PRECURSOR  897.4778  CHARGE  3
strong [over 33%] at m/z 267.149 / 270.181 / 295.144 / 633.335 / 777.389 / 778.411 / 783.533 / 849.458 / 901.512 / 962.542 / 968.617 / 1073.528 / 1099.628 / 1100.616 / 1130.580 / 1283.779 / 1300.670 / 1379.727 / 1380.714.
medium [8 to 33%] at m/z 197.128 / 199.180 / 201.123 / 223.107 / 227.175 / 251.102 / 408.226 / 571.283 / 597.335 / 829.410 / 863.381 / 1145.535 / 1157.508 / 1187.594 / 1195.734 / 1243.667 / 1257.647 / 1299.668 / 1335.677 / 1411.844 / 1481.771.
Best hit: VVSHGALNAIPTPVFSSALSFYDGIK
Assignment confidence: 0.60
Close rivals: something unlisted - 0.40
Ion assignments: 267.149 -> b6-H2O++; 829.410 -> y7; 849.458 -> b9; 962.542 -> b10; 1187.594 -> y11
Likely co-fragmented peptide: FFLIEDM(+15.99)ANLTHLNDASVLENLR [z=3] - 295.144 -> b2; 408.226 -> b3; 901.512 -> y8; 1130.580 -> y10; 1243.667 -> y11; 1380.714 -> y12; 1481.771 -> y13

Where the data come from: The biological source of the sample is Schistosoma mansoni. Recorded for this sample: material: male head; time: adult, 45 days after mouse infection; sex: male. The proteins were cleaved with trypsin.